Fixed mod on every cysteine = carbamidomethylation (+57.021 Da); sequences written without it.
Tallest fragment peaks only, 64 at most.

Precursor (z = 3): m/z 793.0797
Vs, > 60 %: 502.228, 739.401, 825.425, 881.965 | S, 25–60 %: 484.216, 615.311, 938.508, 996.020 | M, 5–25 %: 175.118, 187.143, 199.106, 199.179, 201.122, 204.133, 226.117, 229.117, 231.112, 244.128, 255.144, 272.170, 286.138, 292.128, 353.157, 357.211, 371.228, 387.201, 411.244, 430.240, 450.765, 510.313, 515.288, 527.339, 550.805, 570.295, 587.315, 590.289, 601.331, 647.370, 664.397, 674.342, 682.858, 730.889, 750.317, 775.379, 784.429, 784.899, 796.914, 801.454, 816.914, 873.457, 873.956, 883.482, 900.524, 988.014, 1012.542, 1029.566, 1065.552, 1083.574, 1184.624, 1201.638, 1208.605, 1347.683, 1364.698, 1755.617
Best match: (pyro)-QFKDIIGDIYTAEVHHVRPR - 99%
Error: -7.0 ppm | Explained intensity: 85% | Organism: Flavobacterium johnsoniae
Marked peaks: [(502.228, "b4"), (825.425, "y14^2+"), (881.965, "y15^2+"), (739.401, "y12^2+"), (938.508, "y16^2+"), (484.216, "b4-18"), (615.311, "b5"), (996.020, "y17^2+"), (286.138, "int. IGD"), (587.315, "a5"), (450.765, "y7^2+"), (784.429, "y6-17"), (272.170, "y2"), (175.118, "y1"), (664.397, "y5"), (682.858, "y11^2+"), (1184.624, "y10-17"), (816.914, "y14-17^2+"), (796.914, "y13^2+"), (201.122, "int. DI-28"), (1083.574, "y9-17"), (730.889, "y12-17^2+"), (229.117, "int. DI"), (1347.683, "y11-17"), (647.370, "y5-17"), (801.454, "y6"), (900.524, "y7"), (873.956, "y15-17^2+ isotope"), (244.128, "int. KD"), (1029.566, "y8"), (527.339, "y4"), (387.201, "b3"), (411.244, "y3-17"), (255.144, "y2-17"), (601.331, "y10^2+"), (357.211, "int. KDI"), (1012.542, "y8-17"), (510.313, "y4-17"), (873.457, "y15-17^2+"), (674.342, "y11-17^2+"), (231.112, "a2"), (550.805, "y9^2+"), (1201.638, "y10"), (515.288, "y8^2+")]

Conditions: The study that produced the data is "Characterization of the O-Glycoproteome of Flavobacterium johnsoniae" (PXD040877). The biological material was derived from Flavobacterium johnsoniae UW101. Conditions of this sample: strain: UW101; material: soluble fraction; extract: SDS-PAGE gel bands, trypsin digest. Enzymatic digestion was performed using trypsin. Instrument of acquisition: Orbitrap Fusion Lumos.